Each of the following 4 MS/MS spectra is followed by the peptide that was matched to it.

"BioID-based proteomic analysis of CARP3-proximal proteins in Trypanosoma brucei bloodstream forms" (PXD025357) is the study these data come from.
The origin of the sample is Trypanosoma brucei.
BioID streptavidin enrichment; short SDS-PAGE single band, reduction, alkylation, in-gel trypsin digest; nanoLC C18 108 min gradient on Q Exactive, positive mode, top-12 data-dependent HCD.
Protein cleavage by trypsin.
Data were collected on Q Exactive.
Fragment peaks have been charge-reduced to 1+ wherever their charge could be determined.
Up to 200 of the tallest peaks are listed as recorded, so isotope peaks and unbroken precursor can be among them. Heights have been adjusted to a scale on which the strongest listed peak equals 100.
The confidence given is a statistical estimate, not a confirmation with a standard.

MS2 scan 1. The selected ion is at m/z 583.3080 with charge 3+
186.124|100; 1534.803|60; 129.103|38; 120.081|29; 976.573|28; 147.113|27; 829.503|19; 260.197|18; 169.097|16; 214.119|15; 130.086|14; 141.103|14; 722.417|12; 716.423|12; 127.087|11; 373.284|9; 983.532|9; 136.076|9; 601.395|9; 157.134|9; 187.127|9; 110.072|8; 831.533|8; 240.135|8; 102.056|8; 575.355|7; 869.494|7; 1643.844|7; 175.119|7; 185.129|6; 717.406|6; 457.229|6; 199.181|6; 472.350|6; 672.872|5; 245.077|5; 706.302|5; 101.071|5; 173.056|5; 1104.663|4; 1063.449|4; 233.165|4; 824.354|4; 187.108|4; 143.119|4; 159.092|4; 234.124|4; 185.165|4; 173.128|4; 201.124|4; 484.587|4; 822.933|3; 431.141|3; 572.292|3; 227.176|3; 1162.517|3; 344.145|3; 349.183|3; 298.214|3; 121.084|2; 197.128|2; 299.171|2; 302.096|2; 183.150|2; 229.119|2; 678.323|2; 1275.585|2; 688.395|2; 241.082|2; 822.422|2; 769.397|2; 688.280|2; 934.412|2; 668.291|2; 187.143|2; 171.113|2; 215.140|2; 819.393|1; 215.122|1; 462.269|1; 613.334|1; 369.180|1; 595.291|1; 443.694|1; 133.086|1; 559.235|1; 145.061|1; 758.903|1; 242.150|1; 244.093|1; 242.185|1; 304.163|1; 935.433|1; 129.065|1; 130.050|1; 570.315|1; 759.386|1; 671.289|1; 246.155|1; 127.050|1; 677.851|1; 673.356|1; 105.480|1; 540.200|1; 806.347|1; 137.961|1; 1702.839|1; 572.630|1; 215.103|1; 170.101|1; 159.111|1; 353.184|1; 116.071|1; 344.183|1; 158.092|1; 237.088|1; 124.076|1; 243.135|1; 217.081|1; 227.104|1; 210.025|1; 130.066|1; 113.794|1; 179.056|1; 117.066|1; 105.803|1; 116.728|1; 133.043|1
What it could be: {"NVGDEEKFLDEVLLK": "99%"}
Peak assignments: 147.113 y(1), 260.197 y(2), 373.284 y(3), 187.143 y(3)^2, 472.350 y(4), 601.395 y(5), 716.423 y(6), 829.503 y(7), 976.573 y(8), 1104.663 y(9), 1534.803 y(13), 214.119 b(2), 129.103 y(1)-H2O, 130.086 y(1)-NH3, 242.185 y(2)-H2O, 672.872 y(11)-H2O^2, 758.903 y(13)-H2O^2, 759.386 y(13)-NH3^2, 186.124 a(2), 145.061 int(GD-CO), 173.056 int(GD), 199.181 int(LL-CO), 201.124 int(LD-CO), 217.081 int(DE-CO), 227.176 int(LL), 229.119 int(LD), 245.077 int(DE), 302.096 int(GDE), 344.145 int(DEV), 431.141 int(GDEE), 457.229 int(LDEV), 102.056 E immonium, 120.081 F immonium, 121.084 F immonium iso1, 187.127 a(2) iso1, 215.122 b(2) iso1

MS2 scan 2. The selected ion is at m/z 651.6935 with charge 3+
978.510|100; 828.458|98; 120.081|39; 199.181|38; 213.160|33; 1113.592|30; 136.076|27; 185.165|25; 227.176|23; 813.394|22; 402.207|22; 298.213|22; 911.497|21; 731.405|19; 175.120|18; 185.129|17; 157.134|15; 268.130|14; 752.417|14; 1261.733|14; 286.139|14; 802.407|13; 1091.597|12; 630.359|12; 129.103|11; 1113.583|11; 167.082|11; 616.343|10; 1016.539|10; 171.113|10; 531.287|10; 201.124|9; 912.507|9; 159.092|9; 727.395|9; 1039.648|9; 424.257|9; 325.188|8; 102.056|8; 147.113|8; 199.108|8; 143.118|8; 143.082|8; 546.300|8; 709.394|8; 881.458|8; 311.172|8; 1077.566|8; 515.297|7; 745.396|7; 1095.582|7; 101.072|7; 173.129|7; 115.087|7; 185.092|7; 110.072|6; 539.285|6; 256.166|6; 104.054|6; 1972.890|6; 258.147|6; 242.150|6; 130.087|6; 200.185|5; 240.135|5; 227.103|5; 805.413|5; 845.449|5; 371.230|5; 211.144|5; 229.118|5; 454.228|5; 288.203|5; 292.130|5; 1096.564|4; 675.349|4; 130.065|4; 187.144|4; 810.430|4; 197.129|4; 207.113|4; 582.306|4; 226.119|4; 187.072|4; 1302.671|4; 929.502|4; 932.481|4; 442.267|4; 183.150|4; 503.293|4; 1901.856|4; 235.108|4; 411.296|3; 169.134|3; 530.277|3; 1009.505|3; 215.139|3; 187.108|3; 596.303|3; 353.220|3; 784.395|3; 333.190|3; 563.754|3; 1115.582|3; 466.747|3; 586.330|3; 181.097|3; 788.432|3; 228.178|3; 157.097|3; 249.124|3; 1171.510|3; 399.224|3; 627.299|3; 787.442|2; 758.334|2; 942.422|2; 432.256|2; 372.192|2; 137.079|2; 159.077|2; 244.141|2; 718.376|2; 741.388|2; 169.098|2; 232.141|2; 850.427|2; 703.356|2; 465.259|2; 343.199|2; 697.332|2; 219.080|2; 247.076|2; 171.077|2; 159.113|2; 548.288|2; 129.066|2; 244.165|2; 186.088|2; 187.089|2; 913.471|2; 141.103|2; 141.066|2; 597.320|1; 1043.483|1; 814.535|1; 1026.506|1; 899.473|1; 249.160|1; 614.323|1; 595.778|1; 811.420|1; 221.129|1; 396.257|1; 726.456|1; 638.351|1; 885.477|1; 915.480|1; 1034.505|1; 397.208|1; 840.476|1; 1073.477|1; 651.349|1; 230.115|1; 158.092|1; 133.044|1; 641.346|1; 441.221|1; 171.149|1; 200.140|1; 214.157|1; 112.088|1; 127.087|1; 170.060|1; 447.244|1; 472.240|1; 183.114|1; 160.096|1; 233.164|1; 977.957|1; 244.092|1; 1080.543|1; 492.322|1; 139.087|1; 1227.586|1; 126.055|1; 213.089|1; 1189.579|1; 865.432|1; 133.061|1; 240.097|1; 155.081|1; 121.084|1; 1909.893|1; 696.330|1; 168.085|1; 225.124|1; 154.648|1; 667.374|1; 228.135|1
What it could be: {"AALSVLDGIPSTPTVENLR": "99%"}
Peak assignments: 175.120 y(1), 288.203 y(2), 531.287 y(4), 630.359 y(5), 731.405 y(6), 828.458 y(7), 929.502 y(8), 465.259 y(8)^2, 1016.539 y(9), 1113.592 y(10), 143.082 b(2), 256.166 b(3), 343.199 b(4), 442.267 b(5), 727.395 b(8), 840.476 b(9), 158.092 y(1)-NH3, 911.497 y(8)-H2O, 1095.582 y(10)-H2O, 1096.564 y(10)-NH3, 325.188 b(4)-H2O, 424.257 b(5)-H2O, 709.394 b(8)-H2O, 115.087 a(2), 286.139 int(LDG), 371.230 int(ALSV), 399.224 int(LDGI), 102.056 E immonium, 112.088 R-NH3 immonium, 912.507 y(8)-H2O iso1

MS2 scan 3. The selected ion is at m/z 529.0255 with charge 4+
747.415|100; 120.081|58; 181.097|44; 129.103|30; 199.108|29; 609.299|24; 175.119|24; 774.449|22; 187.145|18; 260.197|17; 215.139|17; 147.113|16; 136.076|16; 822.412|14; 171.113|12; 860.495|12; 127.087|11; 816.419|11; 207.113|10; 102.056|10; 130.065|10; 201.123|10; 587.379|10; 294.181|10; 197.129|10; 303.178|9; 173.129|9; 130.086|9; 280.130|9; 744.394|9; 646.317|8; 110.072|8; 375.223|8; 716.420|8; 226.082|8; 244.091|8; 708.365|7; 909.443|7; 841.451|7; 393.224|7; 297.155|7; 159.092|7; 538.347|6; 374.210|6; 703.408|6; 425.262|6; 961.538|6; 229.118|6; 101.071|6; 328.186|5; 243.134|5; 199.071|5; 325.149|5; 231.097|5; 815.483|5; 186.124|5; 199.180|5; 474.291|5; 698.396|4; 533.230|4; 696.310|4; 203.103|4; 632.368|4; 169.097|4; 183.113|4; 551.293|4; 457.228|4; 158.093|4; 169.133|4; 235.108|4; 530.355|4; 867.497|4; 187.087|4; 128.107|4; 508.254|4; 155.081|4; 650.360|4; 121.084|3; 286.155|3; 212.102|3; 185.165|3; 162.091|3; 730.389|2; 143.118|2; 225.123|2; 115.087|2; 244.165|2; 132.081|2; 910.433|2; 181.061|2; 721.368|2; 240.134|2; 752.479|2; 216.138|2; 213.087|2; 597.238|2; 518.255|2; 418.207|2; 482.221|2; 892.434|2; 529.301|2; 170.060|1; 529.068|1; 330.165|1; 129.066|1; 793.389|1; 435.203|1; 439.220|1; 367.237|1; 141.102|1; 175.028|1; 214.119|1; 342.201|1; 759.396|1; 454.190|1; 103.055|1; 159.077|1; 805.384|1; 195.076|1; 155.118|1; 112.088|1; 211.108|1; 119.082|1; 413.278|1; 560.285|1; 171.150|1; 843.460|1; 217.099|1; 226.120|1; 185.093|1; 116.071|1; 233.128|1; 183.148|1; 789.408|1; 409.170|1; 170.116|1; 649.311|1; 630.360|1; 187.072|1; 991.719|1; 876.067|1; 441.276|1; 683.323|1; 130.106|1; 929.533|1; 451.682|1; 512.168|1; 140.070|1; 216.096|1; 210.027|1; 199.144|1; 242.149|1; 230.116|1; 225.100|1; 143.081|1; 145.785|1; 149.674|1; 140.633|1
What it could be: {"VTELTQSDDEKDTILHIR": "90%"}
Peak assignments: 175.119 y(1), 425.262 y(3), 538.347 y(4), 752.479 y(6), 867.497 y(7), 721.368 y(12)^2, 201.123 b(2), 330.165 b(3), 759.396 b(7), 609.299 b(16)^3, 158.093 y(1)-NH3, 183.113 b(2)-H2O, 173.129 a(2), 101.071 Q immonium, 102.056 E immonium, 110.072 H immonium, 112.088 R-NH3 immonium

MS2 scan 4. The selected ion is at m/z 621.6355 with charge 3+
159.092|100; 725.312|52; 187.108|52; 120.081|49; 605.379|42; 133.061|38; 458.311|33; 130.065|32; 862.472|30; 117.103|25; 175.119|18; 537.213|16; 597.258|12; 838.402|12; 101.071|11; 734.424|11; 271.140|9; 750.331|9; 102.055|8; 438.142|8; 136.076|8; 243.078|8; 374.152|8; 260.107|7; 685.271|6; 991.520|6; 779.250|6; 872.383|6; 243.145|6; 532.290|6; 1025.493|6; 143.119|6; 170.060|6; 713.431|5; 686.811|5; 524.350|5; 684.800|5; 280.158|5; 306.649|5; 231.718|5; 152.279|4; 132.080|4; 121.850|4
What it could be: {"DVWEDNLEQEFGIIR": "90%"}
Peak assignments: 175.119 y(1), 458.311 y(4), 605.379 y(5), 734.424 y(6), 862.472 y(7), 991.520 y(8), 872.383 b(7), 187.108 a(2), 101.071 Q immonium, 102.055 E immonium, 120.081 F immonium, 159.092 W immonium